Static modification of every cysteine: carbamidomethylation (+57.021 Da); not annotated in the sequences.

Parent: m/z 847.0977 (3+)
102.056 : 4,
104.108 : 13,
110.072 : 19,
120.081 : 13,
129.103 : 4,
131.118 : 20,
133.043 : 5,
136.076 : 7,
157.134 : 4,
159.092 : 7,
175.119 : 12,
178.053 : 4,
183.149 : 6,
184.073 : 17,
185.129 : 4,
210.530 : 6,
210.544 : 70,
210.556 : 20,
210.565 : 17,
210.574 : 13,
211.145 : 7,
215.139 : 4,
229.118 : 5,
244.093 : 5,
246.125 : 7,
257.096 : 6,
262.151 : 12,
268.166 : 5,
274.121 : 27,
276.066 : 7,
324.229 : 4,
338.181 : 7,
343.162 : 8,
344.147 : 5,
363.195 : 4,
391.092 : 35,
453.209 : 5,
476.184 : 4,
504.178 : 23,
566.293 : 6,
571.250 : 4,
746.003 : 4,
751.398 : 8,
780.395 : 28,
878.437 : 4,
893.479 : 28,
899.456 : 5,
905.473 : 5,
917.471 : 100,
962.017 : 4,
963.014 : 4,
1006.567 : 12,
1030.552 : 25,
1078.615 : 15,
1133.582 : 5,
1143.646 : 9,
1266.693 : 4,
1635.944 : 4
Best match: ICDDILDVLDSHLIPSATVAESR
Probability correct: 90%
Lower-ranked matches: none in contention
Modifications: only the fixed ones
Share of listed intensity explained: 45%
Measured neutral mass: 2538.271 Da
Ion assignments:
102.056 → immonium E
110.072 → immonium H
133.043 → immonium C(cam)
175.119 → y1
246.125 → a2
262.151 → y2
274.121 → b2
324.229 → int(LIP)
338.181 → int(SHL)
344.147 → int(DDI)
391.092 → int(CDD)
453.209 → int(LDSH)
476.184 → a4
504.178 → b4
899.456 → y9-H2O
905.473 → y17++
917.471 → y9
962.017 → y18++
1030.552 → y10
1133.582 → y21++
1143.646 → y11

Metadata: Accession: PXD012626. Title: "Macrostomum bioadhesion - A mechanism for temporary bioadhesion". organism=Macrostomum lignano. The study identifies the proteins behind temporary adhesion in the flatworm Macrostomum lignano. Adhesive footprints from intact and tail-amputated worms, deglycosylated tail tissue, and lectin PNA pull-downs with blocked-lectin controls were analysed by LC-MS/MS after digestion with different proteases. Sample details: strain: DV1; material: tail tissue; extract: deglycosylated. Digestion of the proteins employed trypsin. Peptides were fragmented with HCD and the spectra were recorded on Q Exactive.